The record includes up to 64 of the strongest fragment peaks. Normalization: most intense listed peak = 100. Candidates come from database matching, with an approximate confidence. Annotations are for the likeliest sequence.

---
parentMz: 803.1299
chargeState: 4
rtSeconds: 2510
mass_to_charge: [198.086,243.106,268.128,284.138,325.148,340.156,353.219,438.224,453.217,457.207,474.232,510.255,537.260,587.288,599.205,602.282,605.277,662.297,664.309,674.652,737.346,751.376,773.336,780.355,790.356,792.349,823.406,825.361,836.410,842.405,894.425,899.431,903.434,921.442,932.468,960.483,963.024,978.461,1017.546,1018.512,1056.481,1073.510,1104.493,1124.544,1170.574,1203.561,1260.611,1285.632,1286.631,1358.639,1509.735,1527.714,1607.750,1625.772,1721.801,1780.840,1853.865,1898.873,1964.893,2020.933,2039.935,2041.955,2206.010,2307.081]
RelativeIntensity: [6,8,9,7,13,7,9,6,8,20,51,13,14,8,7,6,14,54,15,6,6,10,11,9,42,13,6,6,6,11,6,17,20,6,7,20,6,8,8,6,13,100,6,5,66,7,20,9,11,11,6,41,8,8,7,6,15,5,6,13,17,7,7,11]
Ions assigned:
474.232,y4+
605.277,y5+ +M
662.297,y6+ +G
790.356,y7+ +Q
903.434,y8+ +L
1073.510,y10+ +P[+15.9949]G
537.260,y10++
1170.574,y11+ +P
1358.639,y29++
243.106,b4+
340.156,b5+ +P
978.461,b12+
1203.561,b15+ +GPA
602.282,b15++
1260.611,b16+ +G
1527.714,b19+ +PP[+15.9949]G
2039.935,b25+
2307.081,b28+ +PP[+15.9949]G
457.207,y4-NH3+
773.336,y7-NH3+
1056.481,y10-NH3+
1721.801,y18-H2O+
1509.735,b19-H2O+
1607.750,b20-NH3+
1964.893,b24-H2O+
268.128,int PGP[+15.9949]
Potential peptides:
* GGAGPPGP[+15.9949]EGGKGPAGPP[+15.9949]GPP[+15.9949]GTSGPP[+15.9949]GLQGMP[+15.9949]GER | doubtful
* GGAGPP[+15.9949]GPEGGKGPAGP[+15.9949]PGPP[+15.9949]GTSGPP[+15.9949]GLQGMP[+15.9949]GER | doubtful
The peaks do not settle the modification site.
Neutral mass: 3208.490 Da

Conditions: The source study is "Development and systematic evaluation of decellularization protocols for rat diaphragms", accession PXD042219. The origin of the sample is Rattus norvegicus. The proteins underwent trypsin digestion. Which instrument? impact II.